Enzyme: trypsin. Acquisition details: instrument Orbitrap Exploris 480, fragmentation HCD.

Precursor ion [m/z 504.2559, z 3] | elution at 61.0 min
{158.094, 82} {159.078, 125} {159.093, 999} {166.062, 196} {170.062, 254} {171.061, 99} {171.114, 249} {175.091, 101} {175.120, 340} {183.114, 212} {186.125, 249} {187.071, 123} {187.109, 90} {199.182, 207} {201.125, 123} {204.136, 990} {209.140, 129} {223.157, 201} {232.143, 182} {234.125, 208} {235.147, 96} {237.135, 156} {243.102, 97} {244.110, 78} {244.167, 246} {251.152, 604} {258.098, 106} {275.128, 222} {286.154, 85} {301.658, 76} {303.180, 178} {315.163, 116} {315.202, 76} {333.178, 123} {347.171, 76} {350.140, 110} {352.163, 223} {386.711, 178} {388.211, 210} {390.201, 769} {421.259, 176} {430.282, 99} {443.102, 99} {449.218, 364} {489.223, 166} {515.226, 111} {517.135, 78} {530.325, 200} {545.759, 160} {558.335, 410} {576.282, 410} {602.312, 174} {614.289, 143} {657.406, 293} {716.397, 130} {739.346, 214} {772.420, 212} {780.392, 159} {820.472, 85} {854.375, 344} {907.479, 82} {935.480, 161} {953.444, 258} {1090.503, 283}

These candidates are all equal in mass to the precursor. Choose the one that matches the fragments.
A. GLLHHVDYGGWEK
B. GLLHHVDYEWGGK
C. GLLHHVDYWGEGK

C - GLLHHVDYWGEGK.

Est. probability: 99%
Identified fragments:
159.078,internal-GE-CO
159.093,immonium W
171.114,b2
186.125,y2-H2O
187.071,internal-GE
187.109,y2-NH3
204.136,y2
209.140,internal-HV-CO
223.157,internal-LH-CO
237.135,internal-HV
244.110,internal-WG
251.152,internal-LH
275.128,internal-HH
333.178,y3
352.163,internal-HVD
386.711,b7 2+
388.211,internal-LHH
390.201,y4
421.259,b4
489.223,internal-HHVD
515.226,internal-HVDY
545.759,y9 2+
576.282,y5
614.289,y10 2+
739.346,y6
772.420,b7
854.375,y7
907.479,a8
935.480,b8
953.444,y8
1090.503,y9